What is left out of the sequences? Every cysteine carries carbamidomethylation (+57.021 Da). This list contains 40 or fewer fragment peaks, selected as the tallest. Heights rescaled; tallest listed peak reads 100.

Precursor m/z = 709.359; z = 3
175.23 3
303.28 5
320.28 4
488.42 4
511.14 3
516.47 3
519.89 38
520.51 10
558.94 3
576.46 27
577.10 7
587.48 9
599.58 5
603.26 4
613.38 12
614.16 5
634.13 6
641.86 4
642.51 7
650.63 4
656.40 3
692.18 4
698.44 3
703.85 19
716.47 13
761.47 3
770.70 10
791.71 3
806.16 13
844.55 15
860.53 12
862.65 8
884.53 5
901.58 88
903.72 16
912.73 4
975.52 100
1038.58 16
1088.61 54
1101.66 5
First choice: YRPQSLDDIHGQEAIVER (confident)
Modifications: none; Explained intensity: 85%; Cleavages seen: 12 of 17; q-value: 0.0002; Observed mass: 2125.055 Da; Order not shown by the fragments: Y1-R2, P3-Q4, S5-D7, V16-E17
Fragment assignments:
175.23 3 y1
303.28 5 b2-NH3
320.28 4 b2
488.42 4 b8 2+
511.14 3 ?
516.47 3 y4
519.89 38 y9 2+
520.51 10 ?
558.94 3 ?
576.46 27 y10 2+
577.10 7 ?
587.48 9 y5
599.58 5 ?
603.26 4 ?
613.38 12 b10 2+
614.16 5 ?
634.13 6 y11 2+
641.86 4 b11 2+
642.51 7 ?
650.63 4 ?
656.40 3 ?
692.18 4 ?
698.44 3 y6-H2O
703.85 19 precursor-H2O 3+
716.47 13 y6
761.47 3 b13-H2O 2+
770.70 10 b13 2+
791.71 3 y14 2+
806.16 13 b14 2+
844.55 15 y7
860.53 12 b7
862.65 8 b15 2+
884.53 5 y8-NH3
901.58 88 y8
903.72 16 ?
912.73 4 ?
975.52 100 b8
1038.58 16 y9
1088.61 54 b9
1101.66 5 ?

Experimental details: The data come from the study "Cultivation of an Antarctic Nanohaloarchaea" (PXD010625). The sample: run type: fraction series; organism: Candidatus Nanohaloarchaeum antarcticus with Halorubrum lacusprofundi (enrichment co-culture); material: cells (whole cell protein extract); extract: SDS-PAGE gel slice, in-gel trypsin digest; fraction: gel slice below 52 kDa. The sample was digested using trypsin. Source instrument: Orbitrap Fusion Lumos. Expect fragment mass errors of up to 0.5 m/z.